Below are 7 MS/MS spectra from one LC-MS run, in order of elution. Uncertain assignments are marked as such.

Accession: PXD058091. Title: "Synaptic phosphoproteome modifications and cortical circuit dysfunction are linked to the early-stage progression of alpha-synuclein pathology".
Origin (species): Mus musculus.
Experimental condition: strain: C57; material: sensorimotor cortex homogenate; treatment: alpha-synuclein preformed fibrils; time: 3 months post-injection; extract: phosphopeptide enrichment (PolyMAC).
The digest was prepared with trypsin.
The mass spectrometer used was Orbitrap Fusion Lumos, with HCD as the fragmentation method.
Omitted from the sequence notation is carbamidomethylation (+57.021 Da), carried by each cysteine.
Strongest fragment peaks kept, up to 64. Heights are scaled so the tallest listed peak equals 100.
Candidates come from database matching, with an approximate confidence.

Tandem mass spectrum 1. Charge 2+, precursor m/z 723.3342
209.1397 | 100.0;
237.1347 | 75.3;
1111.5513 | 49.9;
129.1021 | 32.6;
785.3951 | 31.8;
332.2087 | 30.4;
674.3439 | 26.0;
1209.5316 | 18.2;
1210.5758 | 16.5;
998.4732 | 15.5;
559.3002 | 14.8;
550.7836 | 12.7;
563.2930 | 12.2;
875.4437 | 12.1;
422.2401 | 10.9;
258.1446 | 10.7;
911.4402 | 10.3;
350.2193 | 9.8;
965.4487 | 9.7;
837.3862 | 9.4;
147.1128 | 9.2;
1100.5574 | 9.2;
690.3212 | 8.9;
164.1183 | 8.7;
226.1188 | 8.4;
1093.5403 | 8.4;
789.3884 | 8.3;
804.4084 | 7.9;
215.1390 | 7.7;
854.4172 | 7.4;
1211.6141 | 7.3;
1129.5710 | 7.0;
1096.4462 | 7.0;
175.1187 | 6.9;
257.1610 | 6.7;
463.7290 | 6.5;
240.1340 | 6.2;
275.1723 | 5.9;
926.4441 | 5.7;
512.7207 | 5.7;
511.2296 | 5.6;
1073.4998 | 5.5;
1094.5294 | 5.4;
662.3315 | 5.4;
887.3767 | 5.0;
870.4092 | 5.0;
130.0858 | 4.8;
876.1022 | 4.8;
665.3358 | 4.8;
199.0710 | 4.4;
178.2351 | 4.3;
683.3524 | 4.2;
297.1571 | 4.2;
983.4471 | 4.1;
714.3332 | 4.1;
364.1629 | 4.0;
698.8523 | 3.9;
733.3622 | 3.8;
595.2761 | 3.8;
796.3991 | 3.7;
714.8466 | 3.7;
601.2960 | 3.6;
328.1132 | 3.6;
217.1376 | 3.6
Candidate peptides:
1. HVLSGS[Phospho]PEHFQK, 0.98
Modified residues: phosphorylation on S6
Matched intensity: 70%
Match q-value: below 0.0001
What each peak is: 129.10 y1-H2O | 130.09 y1-NH3 | 147.11 y1 | 209.14 a2 | 237.13 b2 | 257.16 y2-H2O | 258.14 y2-NH3 | 275.17 y2 | 332.21 b3-H2O | 350.22 b3 | 364.16 PEH internal | 422.24 y3 | 463.73 b9-H3PO4²⁺ | 511.23 PEHF internal | 512.72 b9²⁺ | 559.30 y4 | 563.29 b6-H3PO4 | 601.30 b11-H3PO4²⁺ | 674.34 p-H3PO4²⁺ | 714.33 p-H2O²⁺ | 785.40 y6 | 789.39 b8-H3PO4 | 854.42 y7-H3PO4 | 911.44 y8-H3PO4 | 926.44 b9-H3PO4 | 998.47 y9-H3PO4 | 1096.45 y9 | 1111.55 y10-H3PO4 | 1209.53 y10
Probable co-eluting peptide: ESEPQAAADATEVK (2+, m/z 723.34): 662.33 y6 | 804.41 y8 | 875.44 y9 | 1100.56 y11

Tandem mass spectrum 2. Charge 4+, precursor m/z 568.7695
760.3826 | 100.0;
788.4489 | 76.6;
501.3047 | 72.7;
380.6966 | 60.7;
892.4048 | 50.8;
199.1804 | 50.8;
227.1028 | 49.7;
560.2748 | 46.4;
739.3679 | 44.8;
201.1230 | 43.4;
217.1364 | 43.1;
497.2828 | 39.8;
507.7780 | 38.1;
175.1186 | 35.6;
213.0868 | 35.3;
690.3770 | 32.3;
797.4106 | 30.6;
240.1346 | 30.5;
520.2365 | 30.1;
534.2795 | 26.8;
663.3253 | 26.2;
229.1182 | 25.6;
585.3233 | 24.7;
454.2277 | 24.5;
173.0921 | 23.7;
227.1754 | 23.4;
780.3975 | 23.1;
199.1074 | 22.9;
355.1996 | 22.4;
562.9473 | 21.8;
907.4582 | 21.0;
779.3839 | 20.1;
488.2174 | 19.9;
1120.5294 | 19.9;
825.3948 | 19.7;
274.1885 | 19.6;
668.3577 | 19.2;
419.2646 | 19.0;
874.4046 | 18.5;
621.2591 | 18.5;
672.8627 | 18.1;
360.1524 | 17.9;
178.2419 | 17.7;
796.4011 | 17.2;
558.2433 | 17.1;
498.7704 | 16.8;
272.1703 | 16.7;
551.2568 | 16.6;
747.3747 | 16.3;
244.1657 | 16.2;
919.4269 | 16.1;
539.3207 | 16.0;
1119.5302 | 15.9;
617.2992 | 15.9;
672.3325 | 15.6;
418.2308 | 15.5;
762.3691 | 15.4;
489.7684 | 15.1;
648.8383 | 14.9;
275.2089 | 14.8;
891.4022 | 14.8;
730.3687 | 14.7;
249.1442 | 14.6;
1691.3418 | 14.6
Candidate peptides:
1. ATS[Phospho]PPHLDGTSNPESTVPEKK, 0.65
2. ATSPPHLDGT[Phospho]SNPESTVPEKK, 0.15
3. ATSPPHLDGTS[Phospho]NPESTVPEKK, 0.10
Same sequence; the site is what is uncertain.
What each peak is for the first candidate: 173.09 b2 | 275.21 y2 | 498.77 y9-H2O²⁺ | 501.30 y4 | 507.78 y9²⁺ | 788.45 y7
Probable co-eluting peptide: EKEVVPDFPEDKGSK (3+, m/z 568.62): 419.26 y4 | 585.32 b5 | 760.38 y7 | 797.41 b7 | 907.46 y8 | 1119.53 y10

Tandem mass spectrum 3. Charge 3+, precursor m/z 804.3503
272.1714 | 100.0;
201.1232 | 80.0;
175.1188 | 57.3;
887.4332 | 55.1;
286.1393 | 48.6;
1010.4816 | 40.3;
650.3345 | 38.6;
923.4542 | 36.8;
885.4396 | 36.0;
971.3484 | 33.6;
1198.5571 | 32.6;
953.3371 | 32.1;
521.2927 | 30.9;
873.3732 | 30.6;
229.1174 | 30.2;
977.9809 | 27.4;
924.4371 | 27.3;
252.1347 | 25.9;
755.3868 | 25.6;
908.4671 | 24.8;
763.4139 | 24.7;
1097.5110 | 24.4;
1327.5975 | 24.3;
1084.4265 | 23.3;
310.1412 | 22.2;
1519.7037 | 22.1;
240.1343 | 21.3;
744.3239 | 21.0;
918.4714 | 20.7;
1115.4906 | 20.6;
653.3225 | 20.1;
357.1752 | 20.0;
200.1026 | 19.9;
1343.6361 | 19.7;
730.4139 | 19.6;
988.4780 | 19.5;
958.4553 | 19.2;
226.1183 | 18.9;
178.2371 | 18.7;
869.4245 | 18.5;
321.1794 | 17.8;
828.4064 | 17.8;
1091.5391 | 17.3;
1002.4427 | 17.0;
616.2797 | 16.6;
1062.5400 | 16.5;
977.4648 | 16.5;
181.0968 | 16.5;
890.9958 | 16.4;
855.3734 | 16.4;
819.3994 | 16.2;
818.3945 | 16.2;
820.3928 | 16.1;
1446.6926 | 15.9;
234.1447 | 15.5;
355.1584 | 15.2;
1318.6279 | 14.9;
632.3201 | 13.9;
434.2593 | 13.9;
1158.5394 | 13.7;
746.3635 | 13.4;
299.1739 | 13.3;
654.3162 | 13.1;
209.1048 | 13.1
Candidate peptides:
1. ESSRSS[Phospho]QEIETSSCLESLSSK, 0.25
2. ESSRS[Phospho]SQEIETSSCLESLSSK, 0.25
3. ESS[Phospho]RSSQEIETSSCLESLSSK, 0.25
4. ES[Phospho]SRSSQEIETSSCLESLSSK, 0.25
Same sequence; the site is what is uncertain.
What each peak is for the first candidate: 234.14 y2 | 321.18 y3 | 434.26 y4 | 521.29 y5 | 632.32 y6-H2O | 650.33 y6 | 744.32 b7-H3PO4 | 763.41 y7 | 873.37 b8-H3PO4 | 923.45 y8 | 953.34 b8-H2O | 971.35 b8 | 1010.48 y9 | 1084.43 b9 | 1097.51 y10 | 1115.49 b10-H3PO4 | 1198.56 y11 | 1327.60 y12
Probable co-eluting peptide: DLGAVAQVHAENGDIVEEEQKR (3+, m/z 803.07): 175.12 y1 | 229.12 b2 | 286.14 b3 | 357.18 b4 | 818.39 y6 | 1091.54 b11

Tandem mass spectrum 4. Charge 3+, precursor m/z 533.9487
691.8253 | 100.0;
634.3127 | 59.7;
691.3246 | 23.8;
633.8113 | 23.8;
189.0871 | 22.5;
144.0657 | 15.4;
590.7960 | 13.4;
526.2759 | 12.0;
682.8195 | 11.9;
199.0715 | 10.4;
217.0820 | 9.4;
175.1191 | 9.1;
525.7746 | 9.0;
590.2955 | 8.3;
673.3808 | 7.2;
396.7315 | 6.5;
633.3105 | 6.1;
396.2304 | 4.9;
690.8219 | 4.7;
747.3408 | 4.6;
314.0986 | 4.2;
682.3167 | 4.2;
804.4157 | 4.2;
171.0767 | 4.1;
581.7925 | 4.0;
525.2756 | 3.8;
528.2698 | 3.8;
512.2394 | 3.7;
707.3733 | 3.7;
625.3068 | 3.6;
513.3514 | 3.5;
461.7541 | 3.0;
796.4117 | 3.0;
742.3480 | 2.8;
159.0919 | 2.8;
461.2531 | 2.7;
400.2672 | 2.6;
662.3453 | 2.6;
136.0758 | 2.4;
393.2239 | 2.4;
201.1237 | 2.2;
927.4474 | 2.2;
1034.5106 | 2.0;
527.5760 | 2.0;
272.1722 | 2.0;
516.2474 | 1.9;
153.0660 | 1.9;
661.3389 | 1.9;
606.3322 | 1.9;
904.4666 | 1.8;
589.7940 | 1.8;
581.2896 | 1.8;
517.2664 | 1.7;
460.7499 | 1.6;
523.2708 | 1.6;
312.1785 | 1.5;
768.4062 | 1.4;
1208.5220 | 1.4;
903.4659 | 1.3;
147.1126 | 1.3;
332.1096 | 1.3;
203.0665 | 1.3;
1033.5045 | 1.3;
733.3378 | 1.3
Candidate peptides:
1. WDRPQIMCIKPR, 0.90
Modified residues: only the fixed ones
Matched intensity: 9%
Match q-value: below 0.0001
What each peak is: 159.09 imm W | 175.12 y1 | 272.17 y2 | 400.27 y3 | 513.35 y4 | 528.27 p-NH3³⁺ | 673.38 y5 | 707.37 y11²⁺ | 796.41 b6 | 804.42 y6 | 927.45 b7

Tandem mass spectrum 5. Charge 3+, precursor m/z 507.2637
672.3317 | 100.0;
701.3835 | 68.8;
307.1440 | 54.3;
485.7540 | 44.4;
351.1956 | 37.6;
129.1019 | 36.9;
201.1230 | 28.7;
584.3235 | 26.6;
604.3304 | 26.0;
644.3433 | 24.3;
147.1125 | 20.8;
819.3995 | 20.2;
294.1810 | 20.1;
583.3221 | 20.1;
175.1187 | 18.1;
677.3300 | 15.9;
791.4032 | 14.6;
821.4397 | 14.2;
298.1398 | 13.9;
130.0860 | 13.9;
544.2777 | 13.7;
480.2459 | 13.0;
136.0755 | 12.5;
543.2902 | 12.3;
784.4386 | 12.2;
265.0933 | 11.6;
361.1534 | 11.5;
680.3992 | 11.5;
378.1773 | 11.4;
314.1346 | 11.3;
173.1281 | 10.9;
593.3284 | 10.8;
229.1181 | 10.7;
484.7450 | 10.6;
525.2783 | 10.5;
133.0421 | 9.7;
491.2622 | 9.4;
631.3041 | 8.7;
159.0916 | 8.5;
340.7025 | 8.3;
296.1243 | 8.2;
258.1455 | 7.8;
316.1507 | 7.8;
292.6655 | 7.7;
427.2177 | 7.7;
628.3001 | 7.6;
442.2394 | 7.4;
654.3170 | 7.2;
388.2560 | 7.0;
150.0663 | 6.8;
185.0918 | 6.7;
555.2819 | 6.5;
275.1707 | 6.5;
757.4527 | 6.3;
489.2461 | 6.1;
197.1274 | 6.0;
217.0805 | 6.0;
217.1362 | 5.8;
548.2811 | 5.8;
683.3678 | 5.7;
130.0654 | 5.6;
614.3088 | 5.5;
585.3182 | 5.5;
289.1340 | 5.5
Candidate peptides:
1. DRGLTEFPSELQK, 0.99
Modified residues: none
Matched intensity: 46%
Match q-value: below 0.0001
What each peak is: 129.10 y1-H2O | 130.09 y1-NH3 | 147.11 y1 | 258.15 y2-NH3 | 275.17 y2 | 296.12 PSE-H2O internal | 314.13 PSE internal | 351.20 y6²⁺ | 388.26 y3 | 427.22 PSEL internal | 442.24 b4 | 480.25 y8-H2O²⁺ | 489.25 y8²⁺ | 525.28 b5-H2O | 543.29 b5 | 555.28 PSELQ internal | 604.33 y5 | 614.31 b11-H2O²⁺ | 654.32 b6-H2O | 672.33 b6 | 683.37 y6-H2O | 701.38 y6 | 791.40 a7 | 819.40 b7

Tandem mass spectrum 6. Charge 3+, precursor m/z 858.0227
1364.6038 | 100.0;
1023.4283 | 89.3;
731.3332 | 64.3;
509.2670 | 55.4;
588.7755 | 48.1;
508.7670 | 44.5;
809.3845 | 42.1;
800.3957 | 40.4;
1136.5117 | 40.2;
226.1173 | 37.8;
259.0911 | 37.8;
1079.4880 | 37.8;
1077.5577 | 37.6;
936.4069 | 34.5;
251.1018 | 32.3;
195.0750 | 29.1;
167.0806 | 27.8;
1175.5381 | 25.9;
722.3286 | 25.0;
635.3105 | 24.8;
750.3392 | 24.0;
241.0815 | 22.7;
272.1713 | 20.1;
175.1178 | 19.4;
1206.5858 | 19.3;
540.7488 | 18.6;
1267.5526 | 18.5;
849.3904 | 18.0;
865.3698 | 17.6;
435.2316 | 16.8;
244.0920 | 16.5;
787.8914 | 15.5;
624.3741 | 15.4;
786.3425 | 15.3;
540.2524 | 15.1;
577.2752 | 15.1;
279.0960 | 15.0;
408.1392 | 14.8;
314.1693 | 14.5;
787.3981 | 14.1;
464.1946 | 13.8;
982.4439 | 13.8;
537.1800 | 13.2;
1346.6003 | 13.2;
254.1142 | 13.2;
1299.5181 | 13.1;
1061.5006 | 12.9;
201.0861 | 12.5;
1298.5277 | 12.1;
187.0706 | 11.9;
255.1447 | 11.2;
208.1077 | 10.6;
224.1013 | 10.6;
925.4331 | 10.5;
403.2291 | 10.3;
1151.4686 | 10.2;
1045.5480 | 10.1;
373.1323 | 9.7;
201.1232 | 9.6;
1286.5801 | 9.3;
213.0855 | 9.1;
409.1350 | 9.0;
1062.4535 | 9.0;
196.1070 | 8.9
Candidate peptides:
1. KPGDGDS[Phospho]FYSDFPPGGSTNSASSSK, 0.70
2. KPGDGDSFYS[Phospho]DFPPGGSTNSASSSK, 0.15
Same sequence; the site is what is uncertain.
What each peak is for the first candidate: 540.25 y12²⁺ | 540.75 y12²⁺ iso1 | 588.78 y13²⁺ | 786.34 b8-H3PO4 | 925.43 y10 | 982.44 y11 | 1061.50 y12-H2O | 1062.45 y12-NH3 | 1079.49 y12 | 1151.47 b11-H3PO4 | 1298.53 b12-H3PO4

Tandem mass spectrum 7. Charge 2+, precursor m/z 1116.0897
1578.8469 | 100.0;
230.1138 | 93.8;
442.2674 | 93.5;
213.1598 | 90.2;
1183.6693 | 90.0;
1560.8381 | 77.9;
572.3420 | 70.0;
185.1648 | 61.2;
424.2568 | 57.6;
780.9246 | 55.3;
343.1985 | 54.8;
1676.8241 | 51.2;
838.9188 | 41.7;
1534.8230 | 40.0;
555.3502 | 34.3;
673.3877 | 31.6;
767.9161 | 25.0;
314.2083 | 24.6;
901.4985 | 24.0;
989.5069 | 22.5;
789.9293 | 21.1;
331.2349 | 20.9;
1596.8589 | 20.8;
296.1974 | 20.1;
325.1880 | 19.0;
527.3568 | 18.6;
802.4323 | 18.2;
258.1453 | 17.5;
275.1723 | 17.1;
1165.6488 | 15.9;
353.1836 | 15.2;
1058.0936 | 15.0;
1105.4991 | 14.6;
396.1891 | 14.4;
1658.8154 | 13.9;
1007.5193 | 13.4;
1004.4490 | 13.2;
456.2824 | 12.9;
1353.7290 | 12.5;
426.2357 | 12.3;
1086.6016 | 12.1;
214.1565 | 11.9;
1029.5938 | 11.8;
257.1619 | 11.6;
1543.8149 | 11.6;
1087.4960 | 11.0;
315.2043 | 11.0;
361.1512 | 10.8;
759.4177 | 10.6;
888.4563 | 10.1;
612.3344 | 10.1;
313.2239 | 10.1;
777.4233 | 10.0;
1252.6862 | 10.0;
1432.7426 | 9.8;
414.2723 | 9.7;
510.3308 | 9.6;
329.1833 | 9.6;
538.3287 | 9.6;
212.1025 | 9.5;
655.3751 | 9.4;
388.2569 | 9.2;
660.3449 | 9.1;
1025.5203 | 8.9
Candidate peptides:
1. VITQIPGATS[Phospho]PGKVETPSLQK, 0.95
Modified residues: phosphorylation on S10
Matched intensity: 71%
What each peak is: 185.16 a2 | 212.10 TQ-H2O internal | 213.16 b2 | 230.11 TQ internal | 257.16 y2-H2O | 258.15 y2-NH3 | 275.17 y2 | 296.20 b3-H2O | 314.21 b3 | 325.19 ITQ-H2O internal | 329.18 SLQ internal | 343.20 ITQ internal | 388.26 y3 | 414.27 a4 | 424.26 b4-H2O | 426.24 PSLQ internal | 442.27 b4 | 456.28 ITQI internal | 527.36 a5 | 538.33 b5-NH3 | 555.35 b5 | 572.34 y5 | 612.33 PGKVET internal | 655.38 y6-H2O | 673.39 y6 | 789.93 y16-H3PO4²⁺ | 802.43 y7 | 838.92 y16²⁺ | 901.50 y8 | 1029.59 y9 | 1165.65 y11-H2O | 1183.67 y11 | 1252.69 y12-H3PO4 | 1353.73 y13-H3PO4 | 1578.85 y16-H3PO4 | 1658.82 y16-H2O | 1676.82 y16